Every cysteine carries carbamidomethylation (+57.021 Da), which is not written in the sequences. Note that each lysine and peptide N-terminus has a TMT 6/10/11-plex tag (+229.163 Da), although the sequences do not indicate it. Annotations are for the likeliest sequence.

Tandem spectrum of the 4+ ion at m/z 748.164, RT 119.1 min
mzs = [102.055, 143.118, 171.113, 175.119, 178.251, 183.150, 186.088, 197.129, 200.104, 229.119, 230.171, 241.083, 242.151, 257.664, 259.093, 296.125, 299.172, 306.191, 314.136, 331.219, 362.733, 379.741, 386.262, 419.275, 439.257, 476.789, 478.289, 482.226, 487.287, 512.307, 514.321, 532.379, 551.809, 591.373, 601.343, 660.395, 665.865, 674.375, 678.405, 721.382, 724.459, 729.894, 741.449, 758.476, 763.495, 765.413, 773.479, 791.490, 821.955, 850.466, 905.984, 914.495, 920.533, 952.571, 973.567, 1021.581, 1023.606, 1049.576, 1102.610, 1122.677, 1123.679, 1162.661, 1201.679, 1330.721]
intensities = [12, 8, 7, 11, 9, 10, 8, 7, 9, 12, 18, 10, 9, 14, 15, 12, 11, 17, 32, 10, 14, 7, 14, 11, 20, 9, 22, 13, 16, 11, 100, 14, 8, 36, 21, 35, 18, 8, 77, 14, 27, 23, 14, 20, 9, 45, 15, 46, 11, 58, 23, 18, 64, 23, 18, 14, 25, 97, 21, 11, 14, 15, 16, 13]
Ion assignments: 175.119 is y1 +R; 532.379 is y2 +K; 758.476 is y4 +PE; 379.741 is y4^2+; 973.567 is y6 +SQ; 487.287 is y6^2+; 1102.610 is y7 +E; 551.809 is y7^2+; 1201.679 is y8 +V; 601.343 is y8^2+; 1330.721 is y9 +E; 665.865 is y9^2+; 729.894 is y10^2+ +Q; 765.413 is y11^2+ +A; 821.955 is y12^2+ +L; 850.466 is y13^2+ +G; 914.495 is y14^2+ +Q; 331.219 is b1 +T; 478.289 is b2 +F; 591.373 is b3 +L; 678.405 is b4 +S; 791.490 is b5 +I; 920.533 is b6 +E; 1049.576 is b7 +E; 1162.661 is b8 +I; 741.449 is y4-NH3; 721.382 is y10-NH3^2+; 905.984 is y14-NH3^2+; 660.395 is b4-H2O; 773.479 is b5-H2O; 763.495 is a5; 1021.581 is a7; 143.118 is internal GL-CO; 171.113 is internal GL; 186.088 is internal QG; 200.104 is internal AQ; 229.119 is internal EV; 241.083 is internal EE-H2O; 242.151 is internal IQ; 259.093 is internal EE; 299.172 is internal IQG; 102.055 is Imm-E; 230.171 is tag ion
Ranked matches:
1. TFLSIEEIQGLAQEVESQPEKR (firm, 99%)
Formula: C126[13C]8H219N31[15N]2O43 | Calculated mass: 2988.6174 Da | Backbone bonds with an ion: 19 of 21 | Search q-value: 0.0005 | Protein: Tyrosine--tRNA ligase (tyrS, B8G0N6) | Residues: 272-293 | Species: Desulfitobacterium hafniense | Neutral mass: 2988.627 Da

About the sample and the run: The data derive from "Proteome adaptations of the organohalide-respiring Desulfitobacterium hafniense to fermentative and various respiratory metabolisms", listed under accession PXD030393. The sample originates from Desulfitobacterium hafniense DCB-2. Sample conditions: strain: DCB-2; material: cells; extract: OFF-Gel peptide fraction; fraction: 01. Peptides were generated by digestion with trypsin. Setup: Orbitrap Fusion Lumos, HCD.